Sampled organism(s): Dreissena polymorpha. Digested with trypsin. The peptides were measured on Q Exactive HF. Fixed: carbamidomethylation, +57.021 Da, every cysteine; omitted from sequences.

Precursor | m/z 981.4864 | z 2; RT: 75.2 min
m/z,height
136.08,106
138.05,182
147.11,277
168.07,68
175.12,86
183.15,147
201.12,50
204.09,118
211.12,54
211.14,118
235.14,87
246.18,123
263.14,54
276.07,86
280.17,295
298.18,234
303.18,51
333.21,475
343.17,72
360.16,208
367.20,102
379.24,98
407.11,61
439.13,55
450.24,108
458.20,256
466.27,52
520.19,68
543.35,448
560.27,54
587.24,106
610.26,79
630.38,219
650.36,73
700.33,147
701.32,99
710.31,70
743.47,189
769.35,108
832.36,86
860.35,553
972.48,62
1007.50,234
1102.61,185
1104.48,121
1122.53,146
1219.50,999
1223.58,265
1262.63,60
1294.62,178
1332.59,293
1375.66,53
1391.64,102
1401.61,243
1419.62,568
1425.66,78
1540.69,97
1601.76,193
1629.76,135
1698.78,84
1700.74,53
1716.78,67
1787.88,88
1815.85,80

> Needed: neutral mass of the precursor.
1960.958 Da, the result of (m/z minus 1.00728) times 2.

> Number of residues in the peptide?
17 residues.

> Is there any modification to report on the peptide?
No modification to report.

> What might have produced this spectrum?
ARDDELCPFDISPISVK, probability 99%

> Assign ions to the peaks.
m/z 1219.50: b10
m/z 1419.62: b12
m/z 860.35: b7
m/z 333.21: y3
m/z 543.35: y5
m/z 280.17: int ISP-H2O
m/z 1332.59: b11
m/z 147.11: y1
m/z 458.20: b4
m/z 1401.61: b12-H2O
m/z 298.18: int ISP
m/z 630.38: y6
m/z 360.16: int PFD
m/z 1601.76: a14
m/z 743.47: y7
m/z 1102.61: y10
m/z 700.33: b6
m/z 183.15: int PI-CO
m/z 1629.76: b14
m/z 246.18: y2
m/z 1104.48: b9
m/z 211.14: int PI
m/z 587.24: b5
m/z 832.36: a7
m/z 1698.78: b15-H2O
m/z 1815.85: b16
m/z 610.26: b10++
m/z 343.17: b3
m/z 710.31: b12++
m/z 520.19: int CPFD
m/z 1716.78: b15
m/z 972.48: parent-H2O++
m/z 211.12: b2-NH3
m/z 560.27: int PFDIS
m/z 201.12: int IS

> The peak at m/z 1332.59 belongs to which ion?
m/z 1332.59 is labelled b11, which refers to the first 11 residues (ARDDELCPFDI), charge 1+.

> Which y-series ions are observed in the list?
y1, y2, y3, y5, y6, y7 and y10.

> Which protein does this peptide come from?
Alpha-macroglobulin-like TED domain-containing protein (DPMN_022714, A0A9D4NPS0), residues 142 to 158.